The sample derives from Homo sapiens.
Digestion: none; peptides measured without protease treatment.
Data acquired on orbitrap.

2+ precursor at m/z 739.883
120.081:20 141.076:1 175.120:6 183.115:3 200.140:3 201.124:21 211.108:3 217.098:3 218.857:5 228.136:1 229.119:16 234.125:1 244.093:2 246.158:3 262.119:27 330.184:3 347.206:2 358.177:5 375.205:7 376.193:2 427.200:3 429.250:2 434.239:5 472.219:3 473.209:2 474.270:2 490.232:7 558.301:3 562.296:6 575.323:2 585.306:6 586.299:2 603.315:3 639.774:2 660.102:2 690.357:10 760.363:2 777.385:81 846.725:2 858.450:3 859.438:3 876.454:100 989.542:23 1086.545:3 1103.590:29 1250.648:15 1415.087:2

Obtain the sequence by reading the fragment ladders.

At charge 2+, a precursor m/z of 739.883 gives a neutral mass of 1477.751 Da.

The y series is read from the C-terminus and starts from water plus a proton (19.018):
y1 175.120: +156.102 = R
y2 246.158: +71.038 = A
y3 347.206: +101.048 = T
y4 434.239: +87.033 = S
y5 562.296: +128.057 = Q
y6 690.357: +128.061 = Q
y7 777.385: +87.028 = S
y8 876.454: +99.069 = V
y9 989.542: +113.088 = L/I
y10 1103.590: +114.048 = N
y11 1250.648: +147.058 = F
Delta mass, final y ion to intact peptide (MH+): 228.11 = maybe D + L/I, or E + V, or M + P; order not shown

b ladder (N-terminus first), start = proton (1.007):
b2 229.119: +228.112 = maybe D + L/I, or E + V, or M + P; order not shown
b3 376.193: +147.074 = F
b4 490.232: +114.039 = N
b5 603.315: +113.083 = L/I

Sequence with mass gaps: [gap 228.112]FNLVSQQSTAR. Leu and Ile weigh the same, so both are written L.

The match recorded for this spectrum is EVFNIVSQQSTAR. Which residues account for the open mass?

EV accounts for the 228.112 gap (calc. 228.111).
Peptide mass: 1477.753 Da (calculated).

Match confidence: firm, 99%
Peak annotations:
120.08  immonium F
175.12  y1
200.14  int NI-CO
201.12  a2
211.11  b2-H2O
228.14  int NI
229.12  b2
234.13  int FN-CO
246.16  y2
262.12  int FN
330.18  y3-NH3
347.21  y3
358.18  b3-H2O
375.21  int FNI
376.19  b3
434.24  y4
472.22  b4-H2O
473.21  b4-NH3
490.23  b4
562.30  y5
575.32  a5
585.31  b5-H2O
586.30  b5-NH3
603.32  b5
690.36  y6
760.36  y7-NH3
777.39  y7
858.45  y8-H2O
859.44  y8-NH3
876.45  y8
989.54  y9
1086.55  y10-NH3
1103.59  y10
1250.65  y11